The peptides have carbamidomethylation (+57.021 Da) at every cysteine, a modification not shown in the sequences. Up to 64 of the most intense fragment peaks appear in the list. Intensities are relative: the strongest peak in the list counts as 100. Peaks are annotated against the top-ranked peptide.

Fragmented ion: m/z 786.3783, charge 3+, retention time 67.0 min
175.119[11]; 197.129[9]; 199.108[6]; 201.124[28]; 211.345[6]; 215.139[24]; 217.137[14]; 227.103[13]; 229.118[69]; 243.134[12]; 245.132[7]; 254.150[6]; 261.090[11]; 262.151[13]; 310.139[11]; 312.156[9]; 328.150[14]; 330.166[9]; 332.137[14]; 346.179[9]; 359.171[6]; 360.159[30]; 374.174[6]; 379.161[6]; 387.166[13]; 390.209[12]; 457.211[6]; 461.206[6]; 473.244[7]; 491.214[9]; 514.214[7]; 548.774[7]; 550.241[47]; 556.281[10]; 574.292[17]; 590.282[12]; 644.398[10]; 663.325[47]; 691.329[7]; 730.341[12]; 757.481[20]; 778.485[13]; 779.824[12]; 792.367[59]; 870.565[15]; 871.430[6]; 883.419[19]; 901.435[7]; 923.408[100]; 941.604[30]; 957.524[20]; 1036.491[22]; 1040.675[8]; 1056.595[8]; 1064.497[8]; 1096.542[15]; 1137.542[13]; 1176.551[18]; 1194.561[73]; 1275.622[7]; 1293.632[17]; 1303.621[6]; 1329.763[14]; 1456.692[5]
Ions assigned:
175.12  y1
262.15  y2
390.21  y3
550.24  y4
663.33  y5
792.37  y6
923.41  y7
1036.49  y8
1137.54  y9
1194.56  y10
1293.63  y11
1456.69  y12
229.12  b2
360.16  b3
473.24  b4
574.29  b5
901.44  b8
1064.50  b9
1176.55  y10-H2O
1275.62  y11-H2O
556.28  b5-H2O
883.42  b8-H2O
1303.62  b12-H2O
201.12  a2
197.13  IT-H2O internal
199.11  TP internal
215.14  IT internal
217.14  MI-CO internal
227.10  PE internal
243.13  EL internal
245.13  MI internal
261.09  EM internal
310.14  TPE-H2O internal
328.15  TPE internal
346.18  MIT internal
374.17  EMI internal
491.21  PETY internal
590.28  PETYV internal
Putative peptide: VEMITPETYVGTLMELCQSR
Assignment confidence: very high, 99%
Lower-ranked matches: n/a
Mods: only the fixed ones
Precursor error: +0.8 ppm
Species: Synechocystis sp.
Measured neutral mass: 2356.113 Da
Order not shown by the fragments: V1-E2, P6-T8

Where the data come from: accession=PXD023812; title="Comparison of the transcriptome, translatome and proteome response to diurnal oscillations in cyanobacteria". The sample under study is from Synechocystis sp. PCC 6803 substr. GT-I. Recorded for this sample: strain: PCC 6803 substrain GT-I; material: cells; medium: BG-11; setting: turbidostat photobioreactor, artificial day-night light regime, 7% CO2. The digest was prepared with trypsin. Which instrument and fragmentation? Q Exactive HF and HCD.